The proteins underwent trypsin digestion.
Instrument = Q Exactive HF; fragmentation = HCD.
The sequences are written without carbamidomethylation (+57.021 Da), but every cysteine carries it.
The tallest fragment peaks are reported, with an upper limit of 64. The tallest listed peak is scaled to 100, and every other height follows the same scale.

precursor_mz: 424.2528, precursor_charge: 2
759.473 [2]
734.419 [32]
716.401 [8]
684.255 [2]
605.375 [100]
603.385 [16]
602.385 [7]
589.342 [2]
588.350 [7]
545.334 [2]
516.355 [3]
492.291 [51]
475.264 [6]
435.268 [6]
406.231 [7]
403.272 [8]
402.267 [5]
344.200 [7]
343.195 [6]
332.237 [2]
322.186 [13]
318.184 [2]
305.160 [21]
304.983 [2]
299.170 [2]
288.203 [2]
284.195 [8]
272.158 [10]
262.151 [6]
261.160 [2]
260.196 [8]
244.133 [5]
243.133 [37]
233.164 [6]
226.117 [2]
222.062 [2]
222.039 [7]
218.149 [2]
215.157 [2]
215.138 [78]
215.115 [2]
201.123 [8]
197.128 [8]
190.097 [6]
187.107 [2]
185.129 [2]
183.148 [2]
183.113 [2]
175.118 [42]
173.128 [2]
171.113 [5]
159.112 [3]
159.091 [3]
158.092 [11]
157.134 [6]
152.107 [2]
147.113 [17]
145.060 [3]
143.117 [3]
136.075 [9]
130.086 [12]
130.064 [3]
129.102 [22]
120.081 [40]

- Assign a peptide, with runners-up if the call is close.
  LELGLFR
Estimated confidence: confident, 99%
Other contenders: n/a

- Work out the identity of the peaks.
  175.12 y1, 322.19 y2, 435.27 y3, 492.29 y4, 605.38 y5, 734.42 y6, 243.13 b2, 158.09 y1-NH3, 305.16 y2-NH3, 475.26 y4-NH3, 588.35 y5-NH3, 716.40 y6-H2O, 215.14 a2, 143.12 int LG-CO, 171.11 int LG, 233.16 int LF-CO, 261.16 int LF, 284.20 int LGL, 120.08 imm F

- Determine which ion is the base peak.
  m/z 605.375 is y5: the last 5 residues (LGLFR), charge 1+.

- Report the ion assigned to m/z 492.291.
  m/z: 492.291 | Ion: y4 | Description: the last 4 residues (GLFR), charge 1+